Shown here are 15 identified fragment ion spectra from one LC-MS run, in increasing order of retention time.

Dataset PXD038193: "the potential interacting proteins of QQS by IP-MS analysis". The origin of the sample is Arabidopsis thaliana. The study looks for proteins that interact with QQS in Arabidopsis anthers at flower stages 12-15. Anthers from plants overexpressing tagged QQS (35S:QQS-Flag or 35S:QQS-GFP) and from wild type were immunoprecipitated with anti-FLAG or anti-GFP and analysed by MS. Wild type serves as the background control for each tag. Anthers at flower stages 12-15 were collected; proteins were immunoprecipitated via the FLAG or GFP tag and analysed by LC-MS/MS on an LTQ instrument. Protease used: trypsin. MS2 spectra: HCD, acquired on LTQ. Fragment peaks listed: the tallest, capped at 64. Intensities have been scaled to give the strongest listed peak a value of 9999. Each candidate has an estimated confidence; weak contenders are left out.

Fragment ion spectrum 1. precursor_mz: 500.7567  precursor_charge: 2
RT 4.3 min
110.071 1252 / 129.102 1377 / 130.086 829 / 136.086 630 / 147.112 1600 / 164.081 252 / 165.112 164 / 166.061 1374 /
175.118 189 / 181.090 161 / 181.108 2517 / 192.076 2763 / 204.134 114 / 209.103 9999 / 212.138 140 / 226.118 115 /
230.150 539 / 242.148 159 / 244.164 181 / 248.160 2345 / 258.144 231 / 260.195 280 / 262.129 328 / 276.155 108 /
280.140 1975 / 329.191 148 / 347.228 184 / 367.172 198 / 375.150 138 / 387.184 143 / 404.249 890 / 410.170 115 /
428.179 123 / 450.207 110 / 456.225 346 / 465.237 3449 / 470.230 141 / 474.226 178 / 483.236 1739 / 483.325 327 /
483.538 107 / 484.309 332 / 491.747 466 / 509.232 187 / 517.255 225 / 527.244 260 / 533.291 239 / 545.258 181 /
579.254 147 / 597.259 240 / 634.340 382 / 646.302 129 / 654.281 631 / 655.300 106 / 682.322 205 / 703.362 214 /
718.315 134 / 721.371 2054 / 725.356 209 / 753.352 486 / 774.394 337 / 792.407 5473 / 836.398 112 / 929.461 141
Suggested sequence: AHASTEGVTK - 99%
Mods: none | Precursor error: +0.3 ppm | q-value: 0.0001
Peaks accounted for:
147.112: y1
248.160: y2
347.228: y3
404.249: y4
533.291: y5
634.340: y6
721.371: y7
792.407: y8
929.461: y9
465.237: y9++
209.103: b2
280.140: b3
367.172: b4
597.259: b6
654.281: b7
753.352: b8
129.102: y1-H2O
130.086: y1-NH3
230.150: y2-H2O
258.144: y5-H2O++
703.362: y7-H2O
774.394: y8-H2O
262.129: b3-H2O
450.207: b5-H2O
579.254: b6-H2O
181.108: a2
725.356: a8
491.747: parent-H2O++
375.150: internal STEG
387.184: internal TEGV
110.071: imm. H

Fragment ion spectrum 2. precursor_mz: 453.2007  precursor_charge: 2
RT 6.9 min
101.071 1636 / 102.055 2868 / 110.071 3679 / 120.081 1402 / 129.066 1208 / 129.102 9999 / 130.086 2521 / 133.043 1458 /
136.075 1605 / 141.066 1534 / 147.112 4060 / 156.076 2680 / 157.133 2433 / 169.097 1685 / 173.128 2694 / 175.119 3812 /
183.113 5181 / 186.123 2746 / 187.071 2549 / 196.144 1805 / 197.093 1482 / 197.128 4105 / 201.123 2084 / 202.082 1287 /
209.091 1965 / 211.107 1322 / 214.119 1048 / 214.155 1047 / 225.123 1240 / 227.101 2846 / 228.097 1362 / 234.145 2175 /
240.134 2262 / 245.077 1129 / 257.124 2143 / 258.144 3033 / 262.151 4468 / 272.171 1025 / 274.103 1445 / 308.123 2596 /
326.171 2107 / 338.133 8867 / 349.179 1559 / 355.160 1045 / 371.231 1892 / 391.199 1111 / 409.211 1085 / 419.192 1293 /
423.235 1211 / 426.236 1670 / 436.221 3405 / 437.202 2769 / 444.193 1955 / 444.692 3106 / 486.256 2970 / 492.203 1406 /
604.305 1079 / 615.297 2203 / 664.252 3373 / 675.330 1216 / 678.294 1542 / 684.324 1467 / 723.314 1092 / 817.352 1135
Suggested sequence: QLGDDDSR - 90%
Mods: none | Precursor error: -2.0 ppm | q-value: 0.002
Peaks accounted for:
175.119: y1
262.151: y2
492.203: y4
664.252: y6
225.123: b2-NH3
101.071: a1
214.155: a2
444.193: parent-H2O++
444.692: parent-NH3++

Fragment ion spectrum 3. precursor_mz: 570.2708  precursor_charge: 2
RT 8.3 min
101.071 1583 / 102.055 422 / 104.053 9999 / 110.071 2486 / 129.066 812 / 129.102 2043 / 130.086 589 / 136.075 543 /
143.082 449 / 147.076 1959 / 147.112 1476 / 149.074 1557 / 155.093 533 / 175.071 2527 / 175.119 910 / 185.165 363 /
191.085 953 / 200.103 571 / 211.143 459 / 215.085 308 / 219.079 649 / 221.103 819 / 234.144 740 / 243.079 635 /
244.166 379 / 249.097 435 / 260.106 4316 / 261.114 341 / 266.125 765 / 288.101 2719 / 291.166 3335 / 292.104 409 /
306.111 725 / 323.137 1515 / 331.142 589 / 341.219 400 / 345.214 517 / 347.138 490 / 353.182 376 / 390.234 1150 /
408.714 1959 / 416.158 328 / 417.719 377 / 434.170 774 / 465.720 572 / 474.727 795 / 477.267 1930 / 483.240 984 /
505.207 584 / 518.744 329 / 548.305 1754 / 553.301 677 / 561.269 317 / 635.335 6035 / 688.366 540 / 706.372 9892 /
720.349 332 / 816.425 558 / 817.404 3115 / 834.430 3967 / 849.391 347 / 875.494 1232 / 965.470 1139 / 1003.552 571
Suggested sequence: SSMQASASVGSK - 99%
Mods: none | Precursor error: -1.6 ppm | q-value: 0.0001
Peaks accounted for:
147.112: y1
234.144: y2
291.166: y3
390.234: y4
477.267: y5
548.305: y6
635.335: y7
706.372: y8
834.430: y9
417.719: y9++
965.470: y10
483.240: y10++
175.071: b2
306.111: b3
434.170: b4
505.207: b5
129.102: y1-H2O
130.086: y1-NH3
688.366: y8-H2O
816.425: y9-H2O
817.404: y9-NH3
408.714: y9-H2O++
474.727: y10-NH3++
288.101: b3-H2O
416.158: b4-H2O
147.076: a2
561.269: parent-H2O++
191.085: internal SM-CO
200.103: internal QA
219.079: internal SM
260.106: internal MQ
331.142: internal MQA
347.138: internal SMQ
101.071: imm. Q
104.053: imm. M

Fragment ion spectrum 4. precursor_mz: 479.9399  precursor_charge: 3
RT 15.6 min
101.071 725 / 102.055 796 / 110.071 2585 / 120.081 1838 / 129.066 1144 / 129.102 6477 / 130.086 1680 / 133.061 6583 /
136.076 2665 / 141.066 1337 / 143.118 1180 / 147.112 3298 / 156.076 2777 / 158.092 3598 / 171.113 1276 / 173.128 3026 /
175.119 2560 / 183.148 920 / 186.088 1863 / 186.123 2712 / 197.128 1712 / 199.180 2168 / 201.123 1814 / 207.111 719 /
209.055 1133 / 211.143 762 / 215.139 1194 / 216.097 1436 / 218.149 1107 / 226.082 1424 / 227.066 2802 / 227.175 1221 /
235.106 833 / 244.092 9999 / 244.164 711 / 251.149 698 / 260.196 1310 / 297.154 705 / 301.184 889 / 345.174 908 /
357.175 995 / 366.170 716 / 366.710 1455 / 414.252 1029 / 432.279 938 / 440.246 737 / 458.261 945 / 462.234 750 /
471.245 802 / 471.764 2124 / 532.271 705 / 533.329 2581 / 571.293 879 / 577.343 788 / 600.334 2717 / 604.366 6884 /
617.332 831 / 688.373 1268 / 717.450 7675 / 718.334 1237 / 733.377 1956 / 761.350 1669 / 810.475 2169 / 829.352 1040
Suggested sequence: NAGTVGKPLPGVEAK - 90%
Mods: none | Precursor error: -0.6 ppm | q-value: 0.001 | From protein: Malonate--CoA ligase (AAE13, Q8H151)
Peaks accounted for:
147.112: y1
218.149: y2
600.334: y6
810.475: y8
186.088: b2
129.102: y1-H2O
130.086: y1-NH3
201.123: y2-NH3
226.082: b3-NH3
158.092: a2
102.055: imm. E

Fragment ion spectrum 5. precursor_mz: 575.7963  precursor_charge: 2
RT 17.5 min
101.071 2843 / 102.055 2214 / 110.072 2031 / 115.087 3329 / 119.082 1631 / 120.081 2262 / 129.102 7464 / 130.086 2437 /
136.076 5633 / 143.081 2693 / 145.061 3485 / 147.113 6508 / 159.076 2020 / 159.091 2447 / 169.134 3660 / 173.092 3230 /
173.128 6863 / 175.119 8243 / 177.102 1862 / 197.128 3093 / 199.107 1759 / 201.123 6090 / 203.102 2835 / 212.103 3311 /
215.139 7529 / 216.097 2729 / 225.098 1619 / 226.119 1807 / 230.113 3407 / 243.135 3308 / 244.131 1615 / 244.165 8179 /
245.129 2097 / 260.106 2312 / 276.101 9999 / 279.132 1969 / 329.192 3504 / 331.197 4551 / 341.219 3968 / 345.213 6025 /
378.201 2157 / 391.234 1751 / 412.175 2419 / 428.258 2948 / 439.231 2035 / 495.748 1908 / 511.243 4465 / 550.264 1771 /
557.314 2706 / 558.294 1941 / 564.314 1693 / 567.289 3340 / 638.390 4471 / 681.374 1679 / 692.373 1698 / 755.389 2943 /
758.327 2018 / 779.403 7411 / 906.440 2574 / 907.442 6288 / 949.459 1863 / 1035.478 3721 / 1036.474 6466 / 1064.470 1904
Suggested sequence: AATQSQEFLR - 99%
Mods: none | Precursor error: +0.2 ppm | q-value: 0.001
Peaks accounted for:
175.119: y1
564.314: y4
692.373: y5
779.403: y6
143.081: b2
244.131: b3
226.119: b3-H2O
115.087: a2
567.289: parent-NH3++
101.071: imm. Q
102.055: imm. E
120.081: imm. F

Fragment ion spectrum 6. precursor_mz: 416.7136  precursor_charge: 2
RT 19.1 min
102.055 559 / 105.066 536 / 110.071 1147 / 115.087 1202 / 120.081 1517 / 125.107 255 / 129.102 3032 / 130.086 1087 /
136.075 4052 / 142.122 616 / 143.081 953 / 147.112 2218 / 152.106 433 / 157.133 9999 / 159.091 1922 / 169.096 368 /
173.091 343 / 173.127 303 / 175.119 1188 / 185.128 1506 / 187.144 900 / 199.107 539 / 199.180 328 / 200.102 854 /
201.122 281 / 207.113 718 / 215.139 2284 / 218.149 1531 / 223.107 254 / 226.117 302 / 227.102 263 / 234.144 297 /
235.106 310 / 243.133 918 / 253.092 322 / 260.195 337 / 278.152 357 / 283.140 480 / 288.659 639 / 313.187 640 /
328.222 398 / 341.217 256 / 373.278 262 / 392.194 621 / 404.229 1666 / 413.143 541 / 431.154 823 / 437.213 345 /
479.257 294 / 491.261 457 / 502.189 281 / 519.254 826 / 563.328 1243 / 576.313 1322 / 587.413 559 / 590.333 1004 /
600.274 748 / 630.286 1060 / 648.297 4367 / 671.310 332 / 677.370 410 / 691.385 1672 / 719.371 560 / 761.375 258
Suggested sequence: AIEDWAK - 99%
Mods: none | Precursor error: -0.0 ppm | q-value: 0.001
Peaks accounted for:
147.112: y1
218.149: y2
404.229: y3
519.254: y4
648.297: y5
761.375: y6
185.128: b2
129.102: y1-H2O
130.086: y1-NH3
201.122: y2-NH3
630.286: y5-H2O
157.133: a2
215.139: internal IE-CO
243.133: internal IE
413.143: internal EDW-H2O
431.154: internal EDW
502.189: internal EDWA
102.055: imm. E
159.091: imm. W

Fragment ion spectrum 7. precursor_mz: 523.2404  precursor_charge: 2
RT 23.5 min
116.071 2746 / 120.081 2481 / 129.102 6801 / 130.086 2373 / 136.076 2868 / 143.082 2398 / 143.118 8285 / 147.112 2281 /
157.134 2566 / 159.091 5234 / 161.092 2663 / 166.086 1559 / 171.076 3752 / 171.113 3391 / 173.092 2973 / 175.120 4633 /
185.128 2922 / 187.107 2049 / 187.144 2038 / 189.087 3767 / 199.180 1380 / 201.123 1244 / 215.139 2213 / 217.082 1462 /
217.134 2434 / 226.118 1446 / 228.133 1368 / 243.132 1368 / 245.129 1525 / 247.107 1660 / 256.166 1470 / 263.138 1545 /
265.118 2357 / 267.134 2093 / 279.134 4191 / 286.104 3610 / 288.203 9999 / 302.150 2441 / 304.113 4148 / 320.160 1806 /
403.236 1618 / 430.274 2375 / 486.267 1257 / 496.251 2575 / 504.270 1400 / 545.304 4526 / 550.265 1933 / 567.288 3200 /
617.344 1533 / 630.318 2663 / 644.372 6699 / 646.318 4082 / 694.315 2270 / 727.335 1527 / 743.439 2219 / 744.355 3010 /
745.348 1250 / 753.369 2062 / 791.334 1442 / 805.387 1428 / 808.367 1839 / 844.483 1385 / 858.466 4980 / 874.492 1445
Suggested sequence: EYWATYGR - 90%
Mods: none | Precursor error: -0.2 ppm | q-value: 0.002
Peaks accounted for:
175.120: y1
496.251: y4
567.288: y5
753.369: y6
550.265: y5-NH3
265.118: a2
136.076: imm. Y
159.091: imm. W
Probably mixed in: STDVVDAIAR, charge 2, m/z 523.78; its peaks: b2 189.087, b3 304.113, y4 430.274, y5 545.304, y6 644.372, y7 743.439, y8 858.466

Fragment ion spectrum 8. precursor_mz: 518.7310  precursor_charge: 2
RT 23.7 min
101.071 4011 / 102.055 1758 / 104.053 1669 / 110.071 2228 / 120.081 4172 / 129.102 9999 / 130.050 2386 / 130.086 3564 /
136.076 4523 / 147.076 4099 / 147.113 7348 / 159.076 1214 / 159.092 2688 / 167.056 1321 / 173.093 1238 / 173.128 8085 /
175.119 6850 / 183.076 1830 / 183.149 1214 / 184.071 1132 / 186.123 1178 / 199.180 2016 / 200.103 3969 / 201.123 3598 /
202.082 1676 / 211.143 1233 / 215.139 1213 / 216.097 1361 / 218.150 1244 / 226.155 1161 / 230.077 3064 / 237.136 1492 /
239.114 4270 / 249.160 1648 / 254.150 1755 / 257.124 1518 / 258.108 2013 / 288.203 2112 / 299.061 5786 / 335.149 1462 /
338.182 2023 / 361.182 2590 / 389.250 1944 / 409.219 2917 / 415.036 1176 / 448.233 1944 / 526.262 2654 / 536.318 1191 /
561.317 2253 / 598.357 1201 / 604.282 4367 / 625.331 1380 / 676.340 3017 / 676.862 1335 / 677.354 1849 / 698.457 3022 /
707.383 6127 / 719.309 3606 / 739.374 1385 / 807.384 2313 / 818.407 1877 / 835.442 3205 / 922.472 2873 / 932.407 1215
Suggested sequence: NDMDLIC(cam)R - 90%
Mods: carbamidomethylation on C7 | Precursor error: -0.3 ppm | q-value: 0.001 | From protein: Serine/threonine-protein phosphatase PP1 isozyme 2 (TOPP2, P48482)
Peaks accounted for:
175.119: y1
335.149: y2
448.233: y3
561.317: y4
676.340: y5
807.384: y6
230.077: b2
202.082: a2
104.053: imm. M

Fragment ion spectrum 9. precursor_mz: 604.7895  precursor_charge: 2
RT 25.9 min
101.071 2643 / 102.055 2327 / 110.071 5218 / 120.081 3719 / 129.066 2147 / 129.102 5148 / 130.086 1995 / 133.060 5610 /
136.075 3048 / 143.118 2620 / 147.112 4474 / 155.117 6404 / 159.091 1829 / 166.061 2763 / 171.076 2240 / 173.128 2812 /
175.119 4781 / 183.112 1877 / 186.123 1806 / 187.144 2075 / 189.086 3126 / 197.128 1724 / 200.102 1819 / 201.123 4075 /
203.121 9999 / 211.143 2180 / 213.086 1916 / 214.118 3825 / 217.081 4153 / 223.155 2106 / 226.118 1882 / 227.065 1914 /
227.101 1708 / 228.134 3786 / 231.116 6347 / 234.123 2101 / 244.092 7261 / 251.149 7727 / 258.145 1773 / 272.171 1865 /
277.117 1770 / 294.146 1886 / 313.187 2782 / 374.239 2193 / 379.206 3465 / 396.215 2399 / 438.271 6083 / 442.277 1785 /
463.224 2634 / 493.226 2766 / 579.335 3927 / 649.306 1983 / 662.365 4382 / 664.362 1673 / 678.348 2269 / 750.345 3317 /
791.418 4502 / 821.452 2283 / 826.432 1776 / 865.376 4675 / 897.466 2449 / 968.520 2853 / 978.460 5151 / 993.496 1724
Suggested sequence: VMIDTWSSNR - 99%
Mods: none | Precursor error: -0.9 ppm | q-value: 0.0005
Peaks accounted for:
175.119: y1
463.224: y4
649.306: y5
750.345: y6
865.376: y7
978.460: y8
231.116: b2
203.121: a2
159.091: imm. W
Probably mixed in: LHQLGLDAATPDHGPIR, charge 3, m/z 604.32; its peaks: b2 251.149, b3 379.206, y4 442.277, y5 579.335, y7 791.418

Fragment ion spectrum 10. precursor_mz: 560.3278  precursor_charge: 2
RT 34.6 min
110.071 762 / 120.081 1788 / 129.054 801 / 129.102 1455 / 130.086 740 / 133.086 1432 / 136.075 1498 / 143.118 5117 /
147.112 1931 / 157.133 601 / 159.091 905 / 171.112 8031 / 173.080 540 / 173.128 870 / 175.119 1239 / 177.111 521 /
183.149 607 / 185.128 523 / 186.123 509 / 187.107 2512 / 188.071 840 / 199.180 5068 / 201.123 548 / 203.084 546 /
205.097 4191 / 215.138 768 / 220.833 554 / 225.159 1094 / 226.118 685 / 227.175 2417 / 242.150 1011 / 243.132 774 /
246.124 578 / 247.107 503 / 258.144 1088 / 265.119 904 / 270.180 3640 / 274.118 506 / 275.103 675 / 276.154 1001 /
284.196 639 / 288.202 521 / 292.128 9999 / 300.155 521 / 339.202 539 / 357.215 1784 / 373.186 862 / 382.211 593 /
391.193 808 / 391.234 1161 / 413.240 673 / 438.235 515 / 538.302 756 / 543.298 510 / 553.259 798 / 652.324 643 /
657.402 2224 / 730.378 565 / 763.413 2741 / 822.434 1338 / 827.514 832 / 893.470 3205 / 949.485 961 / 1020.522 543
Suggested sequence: ILAGLVDQYK - 90%
Mods: none | Precursor error: +6.7 ppm | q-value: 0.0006
Peaks accounted for:
147.112: y1
438.235: y3
553.259: y4
652.324: y5
822.434: y7
893.470: y8
227.175: b2
129.102: y1-H2O
130.086: y1-NH3
199.180: a2
136.075: imm. Y
Probably mixed in: VAADPQFPFK, charge 2, m/z 560.30; its peaks: b2 171.112, b3 242.150, y3 391.234, y4 538.302, y6 763.413

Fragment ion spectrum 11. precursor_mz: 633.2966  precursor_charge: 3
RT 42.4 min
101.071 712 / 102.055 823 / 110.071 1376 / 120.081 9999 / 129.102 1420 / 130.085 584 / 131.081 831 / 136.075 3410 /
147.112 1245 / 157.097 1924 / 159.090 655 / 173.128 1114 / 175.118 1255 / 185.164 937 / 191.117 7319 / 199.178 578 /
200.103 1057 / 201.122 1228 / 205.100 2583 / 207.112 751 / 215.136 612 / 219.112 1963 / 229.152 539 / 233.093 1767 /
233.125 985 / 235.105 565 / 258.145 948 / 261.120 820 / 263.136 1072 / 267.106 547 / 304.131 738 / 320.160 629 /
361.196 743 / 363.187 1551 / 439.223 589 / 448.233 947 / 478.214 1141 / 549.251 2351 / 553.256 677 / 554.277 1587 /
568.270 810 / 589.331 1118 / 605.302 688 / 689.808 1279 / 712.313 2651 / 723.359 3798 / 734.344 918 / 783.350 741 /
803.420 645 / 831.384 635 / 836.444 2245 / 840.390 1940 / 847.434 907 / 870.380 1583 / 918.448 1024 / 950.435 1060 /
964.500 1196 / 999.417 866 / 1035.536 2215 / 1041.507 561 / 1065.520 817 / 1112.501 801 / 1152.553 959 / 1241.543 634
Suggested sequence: AFTSLHELESAYADSEK - 99%
Mods: none | Precursor error: -3.2 ppm | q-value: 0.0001
Peaks accounted for:
147.112: y1
363.187: y3
478.214: y4
549.251: y5
712.313: y6
783.350: y7
870.380: y8
999.417: y9
1112.501: y10
1241.543: y11
689.808: y12++
840.390: y15++
219.112: b2
320.160: b3
129.102: y1-H2O
130.085: y1-NH3
258.145: y2-H2O
831.384: y15-H2O++
191.117: a2
173.128: internal SL-CO
201.122: internal SL
207.112: internal AY-CO
235.105: internal AY
267.106: internal HE
102.055: imm. E
110.071: imm. H
120.081: imm. F
136.075: imm. Y

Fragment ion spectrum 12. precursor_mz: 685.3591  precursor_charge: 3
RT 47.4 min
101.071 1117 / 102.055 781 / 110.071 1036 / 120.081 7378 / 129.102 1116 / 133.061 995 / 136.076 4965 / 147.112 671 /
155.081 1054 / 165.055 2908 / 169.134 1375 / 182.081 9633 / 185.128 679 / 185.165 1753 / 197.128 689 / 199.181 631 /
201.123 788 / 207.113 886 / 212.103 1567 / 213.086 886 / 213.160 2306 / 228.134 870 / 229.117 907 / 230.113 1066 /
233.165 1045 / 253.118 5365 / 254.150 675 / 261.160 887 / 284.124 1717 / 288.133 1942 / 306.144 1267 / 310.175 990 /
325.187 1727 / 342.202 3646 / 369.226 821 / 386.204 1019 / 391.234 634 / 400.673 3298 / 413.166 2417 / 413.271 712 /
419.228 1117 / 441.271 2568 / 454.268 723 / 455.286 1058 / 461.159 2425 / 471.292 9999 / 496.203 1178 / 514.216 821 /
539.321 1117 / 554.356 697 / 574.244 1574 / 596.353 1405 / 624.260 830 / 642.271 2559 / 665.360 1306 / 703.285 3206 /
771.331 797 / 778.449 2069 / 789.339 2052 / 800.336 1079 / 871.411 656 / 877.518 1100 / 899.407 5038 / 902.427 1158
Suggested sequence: ASFLVSNSQNEVLNLQYK - 90%
Mods: none | Precursor error: +3.6 ppm | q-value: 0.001
Peaks accounted for:
147.112: y1
310.175: y2
665.360: y5
778.449: y6
877.518: y7
306.144: b3
419.228: b4
129.102: y1-H2O
288.133: b3-H2O
391.234: a4
101.071: imm. Q
102.055: imm. E
120.081: imm. F
136.076: imm. Y

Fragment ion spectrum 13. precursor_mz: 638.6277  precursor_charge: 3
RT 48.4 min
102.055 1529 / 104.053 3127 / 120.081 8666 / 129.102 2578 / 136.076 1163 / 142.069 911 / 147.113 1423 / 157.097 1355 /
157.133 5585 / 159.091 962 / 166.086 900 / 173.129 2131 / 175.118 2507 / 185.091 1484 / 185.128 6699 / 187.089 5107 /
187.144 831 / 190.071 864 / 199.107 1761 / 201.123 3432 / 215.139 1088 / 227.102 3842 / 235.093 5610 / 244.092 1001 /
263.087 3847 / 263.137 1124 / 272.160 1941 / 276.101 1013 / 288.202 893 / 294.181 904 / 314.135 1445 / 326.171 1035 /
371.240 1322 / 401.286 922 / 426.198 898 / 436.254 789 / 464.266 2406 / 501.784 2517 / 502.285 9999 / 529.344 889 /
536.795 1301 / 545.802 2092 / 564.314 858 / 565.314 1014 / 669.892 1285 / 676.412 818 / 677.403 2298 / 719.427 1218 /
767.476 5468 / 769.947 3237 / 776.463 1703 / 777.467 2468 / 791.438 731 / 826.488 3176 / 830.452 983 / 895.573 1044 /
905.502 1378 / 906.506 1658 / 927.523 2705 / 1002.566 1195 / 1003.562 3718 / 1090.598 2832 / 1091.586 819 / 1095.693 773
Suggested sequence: ENVTC(cam)FEENDFQILR - 90%
Mods: carbamidomethylation on C5 | Precursor error: -0.7 ppm | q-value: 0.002
Peaks accounted for:
175.118: y1
288.202: y2
401.286: y3
529.344: y4
676.412: y5
791.438: y6
244.092: b2
426.198: b4-H2O
102.055: a1
120.081: imm. F
Probably mixed in: ALSPEVLQAAFK, charge 2, m/z 637.36; its peaks: y1 147.113, b2 185.128, b3 272.160, y2 294.181, y4 436.254, y5 564.314, y7 776.463, y8 905.502, y9 1002.566

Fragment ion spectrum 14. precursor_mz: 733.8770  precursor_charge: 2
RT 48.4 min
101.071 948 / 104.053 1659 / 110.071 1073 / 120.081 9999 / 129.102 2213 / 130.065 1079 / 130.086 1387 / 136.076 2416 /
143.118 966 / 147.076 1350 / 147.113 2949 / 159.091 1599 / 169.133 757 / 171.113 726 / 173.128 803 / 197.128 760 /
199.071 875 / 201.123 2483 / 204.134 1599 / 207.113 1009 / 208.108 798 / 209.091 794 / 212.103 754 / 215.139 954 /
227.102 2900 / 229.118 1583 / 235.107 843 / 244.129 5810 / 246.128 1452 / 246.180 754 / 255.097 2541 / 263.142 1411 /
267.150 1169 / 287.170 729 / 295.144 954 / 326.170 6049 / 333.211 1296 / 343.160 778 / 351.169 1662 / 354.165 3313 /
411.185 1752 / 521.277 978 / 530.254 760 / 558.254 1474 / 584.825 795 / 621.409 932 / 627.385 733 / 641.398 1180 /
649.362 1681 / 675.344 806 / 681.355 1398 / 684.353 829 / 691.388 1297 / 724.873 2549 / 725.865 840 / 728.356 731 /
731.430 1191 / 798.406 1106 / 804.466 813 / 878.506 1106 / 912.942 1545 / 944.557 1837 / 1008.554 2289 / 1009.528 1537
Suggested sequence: QPFSEFGEIVSVK - 90%
Mods: none | Precursor error: -4.0 ppm | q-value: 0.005
Peaks accounted for:
147.113: y1
246.180: y2
333.211: y3
731.430: y7
878.506: y8
129.102: y1-H2O
130.086: y1-NH3
208.108: b2-H2O
209.091: b2-NH3
101.071: a1
724.873: parent-H2O++
120.081: imm. F

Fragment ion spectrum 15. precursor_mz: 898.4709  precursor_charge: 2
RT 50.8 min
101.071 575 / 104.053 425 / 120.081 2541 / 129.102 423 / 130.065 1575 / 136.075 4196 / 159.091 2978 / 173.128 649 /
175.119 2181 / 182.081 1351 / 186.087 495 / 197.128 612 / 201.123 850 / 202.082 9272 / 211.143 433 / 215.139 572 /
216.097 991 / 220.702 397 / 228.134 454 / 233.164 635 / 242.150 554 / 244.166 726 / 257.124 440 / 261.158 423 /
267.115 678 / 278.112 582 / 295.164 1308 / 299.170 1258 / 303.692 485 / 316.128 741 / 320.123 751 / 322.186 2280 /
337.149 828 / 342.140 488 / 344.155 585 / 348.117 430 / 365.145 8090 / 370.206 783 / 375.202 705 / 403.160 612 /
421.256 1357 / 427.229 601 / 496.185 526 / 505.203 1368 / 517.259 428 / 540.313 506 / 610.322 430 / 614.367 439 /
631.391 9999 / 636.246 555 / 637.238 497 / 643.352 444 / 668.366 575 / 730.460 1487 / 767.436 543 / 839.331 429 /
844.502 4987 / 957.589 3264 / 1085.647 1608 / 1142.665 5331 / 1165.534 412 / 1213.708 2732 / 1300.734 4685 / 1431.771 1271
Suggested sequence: SNYMSAGQINVPIVFR - 90%
Mods: none | Precursor error: +10.3 ppm | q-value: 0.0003
Peaks accounted for:
175.119: y1
322.186: y2
421.256: y3
631.391: y5
730.460: y6
844.502: y7
957.589: y8
1085.647: y9
1142.665: y10
1213.708: y11
1300.734: y12
1431.771: y13
202.082: b2
365.145: b3
496.185: b4
839.331: b8
1165.534: b11
614.367: y5-NH3
348.117: b3-NH3
636.246: b6-H2O
337.149: a3
186.087: internal GQ
197.128: internal VP
211.143: internal PI
216.097: internal SAG
228.134: internal IN
242.150: internal QI
257.124: internal AGQ
278.112: internal NY
299.170: internal GQI
344.155: internal SAGQ
370.206: internal AGQI
101.071: imm. Q
104.053: imm. M
120.081: imm. F
136.075: imm. Y